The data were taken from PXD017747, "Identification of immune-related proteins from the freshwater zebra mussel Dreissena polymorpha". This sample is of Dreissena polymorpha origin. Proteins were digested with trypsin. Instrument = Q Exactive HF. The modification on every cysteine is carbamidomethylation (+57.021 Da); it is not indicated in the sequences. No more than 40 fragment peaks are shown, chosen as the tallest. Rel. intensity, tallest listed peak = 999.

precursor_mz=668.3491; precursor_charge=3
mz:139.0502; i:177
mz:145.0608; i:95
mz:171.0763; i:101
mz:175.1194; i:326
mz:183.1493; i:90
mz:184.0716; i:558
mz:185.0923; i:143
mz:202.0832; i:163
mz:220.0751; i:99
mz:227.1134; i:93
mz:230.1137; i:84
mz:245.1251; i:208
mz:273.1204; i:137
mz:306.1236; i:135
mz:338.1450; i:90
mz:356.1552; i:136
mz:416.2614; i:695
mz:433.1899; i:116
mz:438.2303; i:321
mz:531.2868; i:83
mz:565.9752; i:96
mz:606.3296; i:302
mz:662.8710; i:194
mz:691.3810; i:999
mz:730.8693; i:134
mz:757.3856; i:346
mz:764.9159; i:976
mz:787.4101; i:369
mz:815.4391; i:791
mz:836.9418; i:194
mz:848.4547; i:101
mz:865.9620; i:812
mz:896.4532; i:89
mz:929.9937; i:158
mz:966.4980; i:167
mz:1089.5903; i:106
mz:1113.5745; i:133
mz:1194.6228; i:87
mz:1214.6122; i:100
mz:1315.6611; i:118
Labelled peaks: 175.1194 -> y1 +R, 416.2614 -> y3 +IQ, 531.2868 -> y4 +D, 757.3856 -> y6 +PE, 606.3296 -> y10++, 662.8710 -> y11++ +L, 691.3810 -> y12++ +G, 764.9159 -> y13++ +F, 815.4391 -> y14++ +T, 865.9620 -> y15++ +T, 929.9937 -> y17++ +GA, 145.0608 -> b2 +GS, 202.0832 -> b3 +G, 273.1204 -> b4 +A, 896.4532 -> y7-NH3, 1194.6228 -> y10-NH3, 184.0716 -> b3-H2O, 356.1552 -> b5-H2O, 245.1251 -> a4, 230.1137 -> int(GAT)
Best candidate: GSGATTFGLGQIRPEDIQR (confidence 99%)
Modified residues: none | Formula: C85H139N27O29 | Calculated monoisotopic mass: 2002.0232 Da | Explained intensity: 72% | Bond coverage: 12 of 18 | From protein: Chitin-binding type-2 domain-containing protein (DPMN_064731, A0A9D4CE42) | Protein positions: 595-613 | Protein's organism: Dreissena polymorpha | Observed mass: 2002.025 Da | Order not fixed by the main ion series: G1-S2, G10-R13, P14-E15, I17-Q18